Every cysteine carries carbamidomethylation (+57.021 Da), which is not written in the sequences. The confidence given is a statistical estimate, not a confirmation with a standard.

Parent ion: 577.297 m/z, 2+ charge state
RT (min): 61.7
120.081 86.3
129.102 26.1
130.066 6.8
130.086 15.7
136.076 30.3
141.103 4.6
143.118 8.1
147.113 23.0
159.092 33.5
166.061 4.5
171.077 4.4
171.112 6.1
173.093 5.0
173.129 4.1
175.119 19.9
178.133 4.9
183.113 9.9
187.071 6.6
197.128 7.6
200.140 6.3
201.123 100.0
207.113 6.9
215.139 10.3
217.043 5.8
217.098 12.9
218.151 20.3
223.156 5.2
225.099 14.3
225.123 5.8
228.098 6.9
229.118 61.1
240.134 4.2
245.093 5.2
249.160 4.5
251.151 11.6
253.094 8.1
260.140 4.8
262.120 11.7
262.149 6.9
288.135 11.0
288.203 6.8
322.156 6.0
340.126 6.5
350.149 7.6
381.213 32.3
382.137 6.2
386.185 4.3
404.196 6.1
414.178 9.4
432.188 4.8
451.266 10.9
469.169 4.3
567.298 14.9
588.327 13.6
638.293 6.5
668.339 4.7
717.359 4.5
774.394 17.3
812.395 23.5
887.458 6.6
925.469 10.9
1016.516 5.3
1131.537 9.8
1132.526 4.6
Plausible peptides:
#1 VEIGSTWYAK [near certain]
Modified residues: none
Elemental formula: C54H80N12O16
Matched intensity: 53%
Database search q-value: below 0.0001
Species: Proteus mirabilis
Neutral mass: 1152.579 Da
Stretches of unproven order: V1-E2, G4-S5
What each peak is:
147.113	y(1)
218.151	y(2)
381.213	y(3)
567.298	y(4)
668.339	y(5)
812.395	y(7)
925.469	y(8)
229.118	b(2)
129.102	y(1)-H2O
130.086	y(1)-NH3
200.140	y(2)-H2O
201.123	a(2)
143.118	int(IG-CO)
171.112	int(IG)
260.140	int(TW-CO)
288.135	int(TW)
322.156	int(WY-CO)
350.149	int(WY)
432.188	int(GSTW)
136.076	Y immonium
159.092	W immonium
Likely also present: FNLSHDEIGEHYLR (3+), giving y(1) 175.119, b(2) 262.120, y(2) 288.203, y(3) 451.266, y(4) 588.327, y(6) 774.394, y(8) 1016.516, y(9) 1131.537

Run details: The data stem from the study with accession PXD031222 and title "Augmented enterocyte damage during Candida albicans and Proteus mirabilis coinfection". The study's record names Candida albicans and Proteus mirabilis HI4320. Sample details: strain: HI4320; medium: KBM cell culture medium; treatment: none (unconditioned medium); time: 5 h. Digestion: trypsin. Acquired on Q Exactive HF.